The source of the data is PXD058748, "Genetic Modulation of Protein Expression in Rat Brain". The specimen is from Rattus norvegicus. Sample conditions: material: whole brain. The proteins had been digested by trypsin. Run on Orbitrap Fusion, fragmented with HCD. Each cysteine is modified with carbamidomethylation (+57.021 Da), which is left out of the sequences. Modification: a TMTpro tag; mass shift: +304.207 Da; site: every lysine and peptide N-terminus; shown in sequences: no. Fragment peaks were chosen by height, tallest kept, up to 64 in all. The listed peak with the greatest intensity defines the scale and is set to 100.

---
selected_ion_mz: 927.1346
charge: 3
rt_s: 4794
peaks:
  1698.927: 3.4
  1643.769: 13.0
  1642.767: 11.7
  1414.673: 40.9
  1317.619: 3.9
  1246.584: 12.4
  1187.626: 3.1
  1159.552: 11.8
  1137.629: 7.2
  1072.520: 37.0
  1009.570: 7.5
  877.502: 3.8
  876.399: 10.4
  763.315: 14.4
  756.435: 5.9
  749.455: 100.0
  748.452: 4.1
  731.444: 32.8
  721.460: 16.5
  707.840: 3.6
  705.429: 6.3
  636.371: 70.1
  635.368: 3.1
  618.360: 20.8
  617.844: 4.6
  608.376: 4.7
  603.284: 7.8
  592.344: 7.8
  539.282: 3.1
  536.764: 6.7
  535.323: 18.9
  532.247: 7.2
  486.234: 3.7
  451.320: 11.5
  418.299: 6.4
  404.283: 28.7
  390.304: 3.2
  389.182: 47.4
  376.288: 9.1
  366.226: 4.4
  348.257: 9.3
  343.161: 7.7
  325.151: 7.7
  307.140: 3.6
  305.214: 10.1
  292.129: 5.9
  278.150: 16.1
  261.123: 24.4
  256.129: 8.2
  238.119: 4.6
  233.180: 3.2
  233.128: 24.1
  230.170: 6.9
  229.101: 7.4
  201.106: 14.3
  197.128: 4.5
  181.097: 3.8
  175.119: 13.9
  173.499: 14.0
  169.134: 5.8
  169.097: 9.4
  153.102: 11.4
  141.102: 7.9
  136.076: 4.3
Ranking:
* VMTIPYQPMPASSPVICAGGQDR (99%)
PTMs: only the fixed ones
Elemental formula: C114[13C]7H196N30[15N]2O36S3
Mass error: -0.3 ppm
Explained intensity: 83%
Cleavages seen: 17 of 22
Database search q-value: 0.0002
Organism: Rattus norvegicus
Neutral mass: 2778.382 Da
Annotated peaks:
136.08 → immonium Y
141.10 → internal-PA-CO
169.10 → internal-PA
169.13 → internal-PV-CO
175.12 → y1
197.13 → internal-PV
201.11 → internal-PM-CO
229.10 → internal-PM
233.13 → internal-PY-CO
238.12 → y4^2
256.13 → internal-PAS
261.12 → internal-PY
292.13 → internal-YQ
305.21 → cleaved tag
343.16 → internal-PASS
376.29 → a1
389.18 → internal-PYQ
404.28 → b1
486.23 → internal-PYQP
532.25 → y5
535.32 → b2
536.76 → y10^2
539.28 → internal-PASSPV
603.28 → y6
608.38 → a3
618.36 → b3-H2O
636.37 → b3
707.84 → y14^2
721.46 → a4
731.44 → b4-H2O
749.46 → b4
763.32 → y7
876.40 → y8
1009.57 → b6
1072.52 → y10
1137.63 → b7
1159.55 → y11
1246.58 → y12
1317.62 → y13
1414.67 → y14
1642.77 → y16
1643.77 → y16 isotope